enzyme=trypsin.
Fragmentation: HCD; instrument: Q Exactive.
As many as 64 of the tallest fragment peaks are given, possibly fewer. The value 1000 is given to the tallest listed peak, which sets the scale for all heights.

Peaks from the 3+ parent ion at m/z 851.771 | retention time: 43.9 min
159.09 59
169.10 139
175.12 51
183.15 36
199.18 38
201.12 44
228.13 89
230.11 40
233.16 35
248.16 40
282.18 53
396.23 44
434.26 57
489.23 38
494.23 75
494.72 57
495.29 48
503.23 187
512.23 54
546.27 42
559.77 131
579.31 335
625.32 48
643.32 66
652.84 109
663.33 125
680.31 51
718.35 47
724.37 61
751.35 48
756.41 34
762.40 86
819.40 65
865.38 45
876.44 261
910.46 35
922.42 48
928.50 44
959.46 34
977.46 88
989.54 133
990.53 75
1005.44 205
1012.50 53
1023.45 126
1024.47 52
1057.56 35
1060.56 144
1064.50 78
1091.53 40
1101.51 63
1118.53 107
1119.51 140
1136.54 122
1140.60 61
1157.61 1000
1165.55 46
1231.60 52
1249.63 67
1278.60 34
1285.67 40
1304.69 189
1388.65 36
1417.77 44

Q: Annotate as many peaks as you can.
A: y2+ at 248.16 | y4+ at 434.26 | y6+ at 663.33 | y7+ at 762.40 | y8+ at 876.44 | y9+ at 989.54 | y10+ at 1060.56 | y11+ at 1157.61 | y11++ at 579.31 | y12+ at 1304.69 | y12++ at 652.84 | y13+ at 1417.77 | b5+ at 680.31 | b6+ at 751.35 | b7+ at 865.38 | b8+ at 922.42 | b9+ at 1023.45 | b10+ at 1136.54 | b11+ at 1249.63 | y11-NH3+ at 1140.60 | y18-H2O++ at 928.50 | b9-CH4SO+ at 959.46 | b9-H2O+ at 1005.44 | b10-H2O+ at 1118.53 | b10-NH3+ at 1119.51 | b11-H2O+ at 1231.60 | int PA at 169.10 | int VT at 201.12 | int IN at 228.13 | int PAI at 282.18 | int PAIN at 396.23 | int PAINV at 495.29

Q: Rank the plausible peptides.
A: LYQM[+15.9949]QANGTLLFPAINVNDSVTK
Estimated confidence: 0.99